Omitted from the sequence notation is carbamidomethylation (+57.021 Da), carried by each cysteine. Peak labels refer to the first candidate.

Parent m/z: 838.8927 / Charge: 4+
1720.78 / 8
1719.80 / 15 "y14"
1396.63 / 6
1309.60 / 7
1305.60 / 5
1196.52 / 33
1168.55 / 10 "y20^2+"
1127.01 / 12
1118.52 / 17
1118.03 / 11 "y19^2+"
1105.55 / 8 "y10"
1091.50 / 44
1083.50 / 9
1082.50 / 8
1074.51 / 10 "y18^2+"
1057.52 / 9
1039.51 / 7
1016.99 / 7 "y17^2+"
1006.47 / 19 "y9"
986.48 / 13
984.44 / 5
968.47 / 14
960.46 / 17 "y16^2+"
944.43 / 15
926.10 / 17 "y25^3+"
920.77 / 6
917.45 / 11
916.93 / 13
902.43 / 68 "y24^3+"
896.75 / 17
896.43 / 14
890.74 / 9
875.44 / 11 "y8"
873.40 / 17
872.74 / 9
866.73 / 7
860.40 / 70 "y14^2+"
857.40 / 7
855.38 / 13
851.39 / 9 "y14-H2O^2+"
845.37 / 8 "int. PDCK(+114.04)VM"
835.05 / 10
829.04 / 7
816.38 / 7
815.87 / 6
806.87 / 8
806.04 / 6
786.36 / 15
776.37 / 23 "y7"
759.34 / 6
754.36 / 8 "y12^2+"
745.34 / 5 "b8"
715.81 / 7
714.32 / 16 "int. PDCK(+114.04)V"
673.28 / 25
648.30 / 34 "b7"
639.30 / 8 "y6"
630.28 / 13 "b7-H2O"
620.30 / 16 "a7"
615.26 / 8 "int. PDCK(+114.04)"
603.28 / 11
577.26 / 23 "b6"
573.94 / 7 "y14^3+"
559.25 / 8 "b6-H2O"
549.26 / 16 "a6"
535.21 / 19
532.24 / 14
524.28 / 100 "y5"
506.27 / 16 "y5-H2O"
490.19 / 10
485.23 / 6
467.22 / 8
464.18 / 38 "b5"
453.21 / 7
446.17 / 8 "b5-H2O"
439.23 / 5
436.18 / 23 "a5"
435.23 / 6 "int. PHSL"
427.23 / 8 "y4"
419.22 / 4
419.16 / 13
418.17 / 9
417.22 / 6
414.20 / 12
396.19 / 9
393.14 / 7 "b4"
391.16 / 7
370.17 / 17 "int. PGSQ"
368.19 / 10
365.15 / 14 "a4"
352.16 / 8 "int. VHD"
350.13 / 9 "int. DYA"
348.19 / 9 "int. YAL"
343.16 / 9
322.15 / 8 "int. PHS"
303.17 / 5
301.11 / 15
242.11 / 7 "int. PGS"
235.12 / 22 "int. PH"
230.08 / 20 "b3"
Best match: GGDYALAPGSQTSDLSLPDCK(+114.04)VMVHDPHSLA
Confidence: 99%
Modifications: a diglycine remnant of ubiquitin on K21; Elemental formula: C142H222N40O50S2; Monoisotopic mass: 3351.5500 Da; Error: -2.5 ppm; Share of listed intensity explained: 56%; Bond coverage: 20 of 30; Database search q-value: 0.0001; Precursor neutral mass: 3351.542 Da; Order not fixed by the main ion series: G1-D3, G9-Q11, S16-L17, P18-D19, C20-K21, H28-A31

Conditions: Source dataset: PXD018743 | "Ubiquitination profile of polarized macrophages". Sample source (organism): Mus musculus. Experimental condition: material: macrophages; treatment: vehicle (PBS); extract: K-ε-GG ubiquitin remnant peptide enrichment. Cleaved with trypsin. Instrument = Q Exactive; fragmentation = HCD.